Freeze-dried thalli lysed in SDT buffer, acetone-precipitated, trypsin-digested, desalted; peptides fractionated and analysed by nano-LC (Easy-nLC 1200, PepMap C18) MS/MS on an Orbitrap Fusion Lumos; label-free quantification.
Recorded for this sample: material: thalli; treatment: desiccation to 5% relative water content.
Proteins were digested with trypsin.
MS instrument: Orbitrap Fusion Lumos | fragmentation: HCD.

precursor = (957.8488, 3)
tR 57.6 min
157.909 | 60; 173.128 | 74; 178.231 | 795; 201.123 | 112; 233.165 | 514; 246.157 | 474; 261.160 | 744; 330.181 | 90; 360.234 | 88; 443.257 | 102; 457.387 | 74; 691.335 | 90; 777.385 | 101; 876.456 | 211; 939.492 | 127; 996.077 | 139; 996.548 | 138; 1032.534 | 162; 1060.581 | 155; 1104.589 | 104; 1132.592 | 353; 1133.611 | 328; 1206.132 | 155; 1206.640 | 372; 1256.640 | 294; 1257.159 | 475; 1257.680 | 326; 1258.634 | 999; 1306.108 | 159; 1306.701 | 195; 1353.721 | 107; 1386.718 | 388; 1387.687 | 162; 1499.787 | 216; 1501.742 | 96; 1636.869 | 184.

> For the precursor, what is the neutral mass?
M = (m/z − 1.00728) × 3 = 2870.525 Da.

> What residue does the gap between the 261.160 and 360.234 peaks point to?
The step is 99.074; valine (V) has residue mass 99.068 and matches it.

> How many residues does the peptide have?
Number of residues: 26.

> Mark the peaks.
246.157 y2 +AR
777.385 y7
876.456 y8 +V
1032.534 y10 +GV
1258.634 y12 +PE
1386.718 y13 +K
1499.787 y14 +L
1636.869 y15 +H
939.492 y17^2 +LQ
1060.581 y19^2 +EI
1132.592 y21^2 +GS
1206.132 y22^2 +F
1256.640 y23^2 +T
261.160 b2 +LF
360.234 b3 +V
1206.640 b22^2
443.257 b4-18
1133.611 b21-17^2
233.165 a2
173.128 int VT-28
201.123 int VT

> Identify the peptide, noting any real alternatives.
LFVTFGSEILQHLKPEGVVSTEVDAR
Estimated confidence: secure, 99%

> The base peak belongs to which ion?
At m/z 1258.634 the ion is y12, which denotes the last 12 residues (PEGVVSTEVDAR), charge 1+.